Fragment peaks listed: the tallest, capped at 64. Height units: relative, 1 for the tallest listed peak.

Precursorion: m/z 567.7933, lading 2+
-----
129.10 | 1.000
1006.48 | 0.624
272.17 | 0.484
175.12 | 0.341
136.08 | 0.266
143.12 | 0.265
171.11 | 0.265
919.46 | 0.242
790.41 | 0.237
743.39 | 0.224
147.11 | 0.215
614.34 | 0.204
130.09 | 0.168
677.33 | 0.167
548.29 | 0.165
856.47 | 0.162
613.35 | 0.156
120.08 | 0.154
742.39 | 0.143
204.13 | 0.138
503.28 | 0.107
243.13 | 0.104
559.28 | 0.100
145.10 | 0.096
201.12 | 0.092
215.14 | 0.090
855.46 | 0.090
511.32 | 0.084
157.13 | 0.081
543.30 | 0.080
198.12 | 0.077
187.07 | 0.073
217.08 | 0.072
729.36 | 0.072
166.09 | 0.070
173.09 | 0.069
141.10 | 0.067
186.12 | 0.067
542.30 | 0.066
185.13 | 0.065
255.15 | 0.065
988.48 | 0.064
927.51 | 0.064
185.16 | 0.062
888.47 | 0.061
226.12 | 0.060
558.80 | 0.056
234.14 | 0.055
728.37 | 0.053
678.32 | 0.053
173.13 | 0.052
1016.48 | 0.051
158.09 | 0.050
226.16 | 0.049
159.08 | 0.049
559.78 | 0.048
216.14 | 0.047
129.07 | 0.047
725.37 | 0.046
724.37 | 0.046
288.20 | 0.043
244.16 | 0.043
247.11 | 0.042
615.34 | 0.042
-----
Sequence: KSELEFEPR
Conf.: confident
Modifications: none; Molecular formula: C50H79N13O17; Share of listed intensity explained: 33%; Backbone bonds with an ion: 7 of 8; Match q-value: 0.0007
Fragment matches: 1006.48 (y8); 272.17 (y2); 175.12 (y1); 919.46 (y7); 790.41 (y6); 677.33 (y5); 548.29 (y4); 120.08 (imm(F)); 559.28 (precursor-NH3²⁺); 198.12 (b2-H2O); 255.15 (y2-NH3); 988.48 (y8-H2O); 158.09 (y1-NH3); 216.14 (b2)

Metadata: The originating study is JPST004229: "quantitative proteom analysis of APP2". This one is from Arabidopsis thaliana. For digestion, trypsin was used. Tandem mass spectra were obtained on Orbitrap Exploris 480 by means of HCD fragmentation.